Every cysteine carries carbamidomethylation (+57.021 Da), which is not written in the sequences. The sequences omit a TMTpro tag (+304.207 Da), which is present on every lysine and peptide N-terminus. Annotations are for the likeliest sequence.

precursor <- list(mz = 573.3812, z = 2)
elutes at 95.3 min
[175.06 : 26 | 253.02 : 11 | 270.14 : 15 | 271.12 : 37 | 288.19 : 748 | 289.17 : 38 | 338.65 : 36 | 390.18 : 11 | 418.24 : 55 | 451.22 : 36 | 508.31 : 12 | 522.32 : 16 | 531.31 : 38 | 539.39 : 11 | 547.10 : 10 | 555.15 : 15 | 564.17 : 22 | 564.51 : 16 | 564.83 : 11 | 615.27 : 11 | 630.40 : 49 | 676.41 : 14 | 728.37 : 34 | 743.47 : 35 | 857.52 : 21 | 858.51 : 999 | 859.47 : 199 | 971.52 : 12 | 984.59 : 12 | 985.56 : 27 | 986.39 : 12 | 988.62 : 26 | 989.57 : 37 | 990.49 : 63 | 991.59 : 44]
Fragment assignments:
  175.06 y1
  270.14 y2-H2O
  271.12 y2-NH3
  288.19 y2
  418.24 b1
  531.31 b2
  630.40 b3
  728.37 y6
  743.47 b4
  858.51 b5
  859.47 b5 13C
Rank 1: ILVLDLR (confidence 65%) / IIVLDLR (confidence 35%)
Measured neutral mass: 1144.748 Da

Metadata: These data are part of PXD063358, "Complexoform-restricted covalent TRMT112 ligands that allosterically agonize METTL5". The sample originates from Homo sapiens. The sample: strain: Ramos; material: cells; extract: streptavidin enrichment of probe-labelled proteins (protein-directed ABPP); method: TMT multiplex, MS3, Orbitrap; multiplexed conditions: DMSO or competitors FWG-1A, FWG-1B, FWG-2A, FWG-2B (50 µM, 3 h) followed by alkyne probes FWG-3A, FWG-3B, FWG-4A, FWG-4B (10 µM, 1 h); fraction: 09. Digestion was done with trypsin. Acquired with CID fragmentation. Low-resolution MS/MS; allow 0.5 m/z on fragment masses.